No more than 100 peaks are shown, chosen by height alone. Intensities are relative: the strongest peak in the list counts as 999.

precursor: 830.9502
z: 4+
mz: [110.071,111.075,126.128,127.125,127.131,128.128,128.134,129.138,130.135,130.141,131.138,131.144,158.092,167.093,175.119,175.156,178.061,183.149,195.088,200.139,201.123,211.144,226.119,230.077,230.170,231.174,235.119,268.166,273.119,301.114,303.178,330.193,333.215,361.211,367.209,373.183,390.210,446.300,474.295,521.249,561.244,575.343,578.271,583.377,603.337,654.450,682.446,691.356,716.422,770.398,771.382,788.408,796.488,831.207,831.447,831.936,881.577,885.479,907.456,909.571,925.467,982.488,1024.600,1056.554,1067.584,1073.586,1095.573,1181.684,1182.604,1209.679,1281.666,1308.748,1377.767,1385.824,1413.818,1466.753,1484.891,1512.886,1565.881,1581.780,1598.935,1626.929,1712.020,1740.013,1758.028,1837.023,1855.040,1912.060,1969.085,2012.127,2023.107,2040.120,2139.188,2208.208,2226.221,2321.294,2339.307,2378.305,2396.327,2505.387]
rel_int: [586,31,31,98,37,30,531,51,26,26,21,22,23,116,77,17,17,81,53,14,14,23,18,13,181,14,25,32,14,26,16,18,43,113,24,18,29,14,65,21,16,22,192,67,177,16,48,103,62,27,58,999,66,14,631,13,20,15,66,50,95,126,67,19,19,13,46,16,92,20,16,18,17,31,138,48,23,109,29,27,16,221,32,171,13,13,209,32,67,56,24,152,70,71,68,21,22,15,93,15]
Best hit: (tmt)-MLEIDPQK(tmt)VNIN(deam)GGAVSLGHPIGMSGAR
Probability correct: 0.99
Error: -2.1 ppm
Intensity explained: 86%
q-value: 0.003
Protein match: Acetyl-CoA acetyltransferase, mitochondrial (ACAT1, P24752)
Position in protein: 366-393
Organism: Homo sapiens
Precursor neutral mass: 3319.772 Da
Residues the ladder does not order: D5-Q7, G26-A27
Labelled peaks:
110.071: imm. H
111.075: imm. H 13C
126.128: reporter ion
127.125: reporter ion
127.131: reporter ion
128.128: reporter ion
128.134: reporter ion
129.138: reporter ion
130.135: reporter ion
130.141: reporter ion
131.138: reporter ion
131.144: reporter ion
158.092: y1-NH3
167.093: int GH-CO
175.119: y1
183.149: int PI-CO
195.088: int GH
201.123: int SL
211.144: int PI
226.119: int PQ
230.077: int N(deam)GG
230.170: whole tag
231.174: whole tag 13C
235.119: int HP
268.166: int PIG
301.114: int N(deam)GGA
303.178: y3
333.215: a1
361.211: b1
373.183: y4-NH3
390.210: y4
446.300: a2
474.295: b2
521.249: y5
561.244: y6-NH3
575.343: a3
578.271: y6
583.377: int PQK(tmt)
603.337: b3
682.446: int PQK(tmt)V
691.356: y7
716.422: b4
770.398: y8-H2O
771.382: y8-NH3
788.408: y8
796.488: int PQK(tmt)VN
907.456: y9-H2O
909.571: int PQK(tmt)VNI
925.467: y9
982.488: y10
1056.554: b7
1095.573: y11
1182.604: y12
1281.666: y13
1385.824: a8
1413.818: b8
1466.753: y16
1484.891: a9
1512.886: b9
1581.780: y17
1598.935: a10
1626.929: b10
1712.020: a11
1740.013: b11
1837.023: b12-H2O
1855.040: b12
1912.060: b13
1969.085: b14
2012.127: a15
2023.107: b15-NH3
2040.120: b15
2139.188: b16
2208.208: b17-H2O
2226.221: b17
2321.294: b18-H2O
2339.307: b18
2378.305: b19-H2O
2396.327: b19

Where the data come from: Sample origin: Homo sapiens. Conditions of this sample: material: esophageal biopsy; multiplexed: Barrett's esophagus, paired adjacent normal and non-Barrett's control biopsies. Cleavage enzyme: trypsin. Measurements were performed with Q Exactive HF-X as the instrument. Fragments with a clear isotope pattern were recalculated as singly charged ions.